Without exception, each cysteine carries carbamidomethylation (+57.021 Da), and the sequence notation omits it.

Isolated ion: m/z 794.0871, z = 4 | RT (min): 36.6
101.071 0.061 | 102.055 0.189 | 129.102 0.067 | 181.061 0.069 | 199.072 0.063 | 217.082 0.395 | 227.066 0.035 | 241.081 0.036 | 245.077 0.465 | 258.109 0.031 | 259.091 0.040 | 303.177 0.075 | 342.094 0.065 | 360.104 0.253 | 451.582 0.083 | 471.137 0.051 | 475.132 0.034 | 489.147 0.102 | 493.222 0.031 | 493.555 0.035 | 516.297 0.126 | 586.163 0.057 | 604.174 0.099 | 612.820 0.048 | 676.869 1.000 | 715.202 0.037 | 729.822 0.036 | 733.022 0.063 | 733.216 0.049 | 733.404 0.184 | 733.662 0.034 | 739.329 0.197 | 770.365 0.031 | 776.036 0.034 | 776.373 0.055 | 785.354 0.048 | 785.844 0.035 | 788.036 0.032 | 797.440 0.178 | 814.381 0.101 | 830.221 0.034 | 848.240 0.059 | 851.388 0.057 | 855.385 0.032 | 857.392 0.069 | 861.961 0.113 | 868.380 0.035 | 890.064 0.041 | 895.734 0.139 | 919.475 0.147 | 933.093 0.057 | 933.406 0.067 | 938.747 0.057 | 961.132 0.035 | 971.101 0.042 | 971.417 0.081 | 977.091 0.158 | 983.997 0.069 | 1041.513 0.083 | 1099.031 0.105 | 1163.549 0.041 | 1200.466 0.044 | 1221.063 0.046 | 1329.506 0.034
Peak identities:
m/z 516.30: y9²⁺
m/z 676.87: y12²⁺
m/z 451.58: y12³⁺
m/z 733.40: y13²⁺
m/z 797.44: y14²⁺
m/z 861.96: y15²⁺
m/z 919.48: y16²⁺
m/z 984.00: y17²⁺
m/z 1041.51: y18²⁺
m/z 1099.03: y19²⁺
m/z 733.02: y19³⁺
m/z 1163.55: y20²⁺
m/z 776.04: y20³⁺
m/z 1221.06: y21²⁺
m/z 814.38: y21³⁺
m/z 857.39: y22³⁺
m/z 895.73: y23³⁺
m/z 938.75: y24³⁺
m/z 977.09: y25³⁺
m/z 245.08: b2
m/z 360.10: b3
m/z 489.15: b4
m/z 604.17: b5
m/z 733.22: b6
m/z 848.24: b7
m/z 129.10: y1-H2O
m/z 227.07: b2-H2O
m/z 342.09: b3-H2O
m/z 471.14: b4-H2O
m/z 586.16: b5-H2O
m/z 715.20: b6-H2O
m/z 217.08: a2
m/z 258.11: internal-EQ
m/z 475.13: internal-DEDD
m/z 101.07: immonium Q
m/z 102.06: immonium E
m/z 776.37: y20³⁺ iso1
Peptide call: DEDEDEDEDDEDEQIPSHPPRRPSHGK [confident, 99%]
PTMs: none
Molecular formula: C127H189N39O57
Share of listed intensity explained: 78%
Bond coverage: 15 of 26
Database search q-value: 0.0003
Neutral mass: 3172.319 Da
Cleavage: one end was not made by the enzyme
Order not fixed by the main ion series: D1-E2, P16-H18, P19-K27

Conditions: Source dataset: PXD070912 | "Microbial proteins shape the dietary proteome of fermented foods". Experimental condition: material: tempeh; extract: SDS lysate, S-Trap tryptic peptides. Protease for the digest: trypsin. Instrument: Orbitrap Exploris 480, HCD.